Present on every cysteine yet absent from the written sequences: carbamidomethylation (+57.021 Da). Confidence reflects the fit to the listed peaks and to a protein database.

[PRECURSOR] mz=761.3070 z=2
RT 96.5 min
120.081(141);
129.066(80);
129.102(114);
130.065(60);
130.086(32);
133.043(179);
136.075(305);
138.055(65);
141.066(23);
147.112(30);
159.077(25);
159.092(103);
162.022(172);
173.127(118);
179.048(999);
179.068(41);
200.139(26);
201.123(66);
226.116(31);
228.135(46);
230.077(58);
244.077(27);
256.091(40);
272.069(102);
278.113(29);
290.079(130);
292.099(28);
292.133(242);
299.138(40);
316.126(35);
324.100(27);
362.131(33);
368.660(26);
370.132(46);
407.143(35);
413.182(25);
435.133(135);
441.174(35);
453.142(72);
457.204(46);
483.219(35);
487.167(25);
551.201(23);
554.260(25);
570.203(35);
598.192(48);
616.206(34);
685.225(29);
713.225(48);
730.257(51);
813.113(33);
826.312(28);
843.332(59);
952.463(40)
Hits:
* ECYYNLNDASLC 0.99
Explained intensity: 68%
Backbone bonds with an ion: 7 of 11
Protein match: Latent-transforming growth factor beta-binding protein 1 (LTBP1, Q14766)
Termini: one end was not made by the enzyme
Order not shown by the fragments: E1-C2, N7-S10
Peaks accounted for:
  179.048 y(1)
  292.133 y(2)
  290.079 b(2)
  453.142 b(3)
  616.206 b(4)
  730.257 b(5)
  843.332 b(6)
  272.069 b(2)-H2O
  435.133 b(3)-H2O
  598.192 b(4)-H2O
  713.225 b(5)-NH3
  826.312 b(6)-NH3
  141.066 AS-H2O internal
  159.077 AS internal
  173.127 SL-CO internal
  200.139 NL-CO internal
  201.123 SL internal
  228.135 NL internal
  230.077 ND internal
  278.113 YN internal
  324.100 CY internal
  441.174 YYN internal
  457.204 NLND internal
  487.167 CYY internal
  554.260 YYNL internal
  133.043 immonium C(cam)
  136.075 immonium Y

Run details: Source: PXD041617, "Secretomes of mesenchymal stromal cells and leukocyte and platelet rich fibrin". The sample analysed here came from Homo sapiens. The study compares the secreted proteome of human bone marrow mesenchymal stromal cells with that of leukocyte- and platelet-rich fibrin, an established growth-factor therapy, in the context of wound healing and regeneration. Conditioned media from three donors per group were analysed by label-free quantitative proteomics, with an additional pooled sample per group. Conditioned media (48 h supplement-free culture or L-PRF), 3 kDa ultrafiltration, BCA assay, 10 µg protein trypsin digested; 0.5 µg peptides on Ultimate 3000 nano-LC with Orbitrap Exploris 480, label-free quantitation. Experimental condition: material: L-PRF conditioned medium; extract: conditioned medium, 3 kDa ultrafiltration. Digestion enzyme: trypsin. Ions fragmented via HCD.